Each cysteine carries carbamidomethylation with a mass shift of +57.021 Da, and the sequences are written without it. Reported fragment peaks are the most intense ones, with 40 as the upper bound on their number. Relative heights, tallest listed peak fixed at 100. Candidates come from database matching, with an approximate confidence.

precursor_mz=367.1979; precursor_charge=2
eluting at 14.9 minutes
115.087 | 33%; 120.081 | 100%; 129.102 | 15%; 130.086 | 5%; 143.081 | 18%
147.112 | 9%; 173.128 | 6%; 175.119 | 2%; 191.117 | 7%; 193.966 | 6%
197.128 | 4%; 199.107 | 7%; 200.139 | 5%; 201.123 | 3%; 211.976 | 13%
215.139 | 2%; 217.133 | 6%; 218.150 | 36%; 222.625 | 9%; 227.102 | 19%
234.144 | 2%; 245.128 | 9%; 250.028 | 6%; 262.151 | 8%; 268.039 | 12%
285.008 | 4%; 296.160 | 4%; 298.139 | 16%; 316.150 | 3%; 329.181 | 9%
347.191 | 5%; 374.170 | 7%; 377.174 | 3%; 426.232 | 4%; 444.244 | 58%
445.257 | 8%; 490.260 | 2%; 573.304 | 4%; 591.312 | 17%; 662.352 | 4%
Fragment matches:
147.11  y1+
218.15  y2+
347.19  y3+
444.24  y4+
222.63  y4++
591.31  y5+
296.16  y5++
662.35  y6+
143.08  b2+
129.10  y1-H2O+
130.09  y1-NH3+
200.14  y2-H2O+
201.12  y2-NH3+
329.18  y3-H2O+
426.23  y4-H2O+
573.30  y5-H2O+
115.09  a2+
199.11  int PE-CO
217.13  int FP-CO
227.10  int PE
245.13  int FP
298.14  int PEA
374.17  int FPE
120.08  immonium F
Interpretation: AAFPEAK
Match probability: 99%
Modified residues: none
Elemental formula: C34H52N8O10
Monoisotopic mass: 732.3806 Da
Error: +0.8 ppm
Share of listed intensity explained: 82%
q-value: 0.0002
Stretches of unproven order: none

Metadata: Digestion was done with trypsin. How were the spectra acquired? On Q Exactive, using HCD.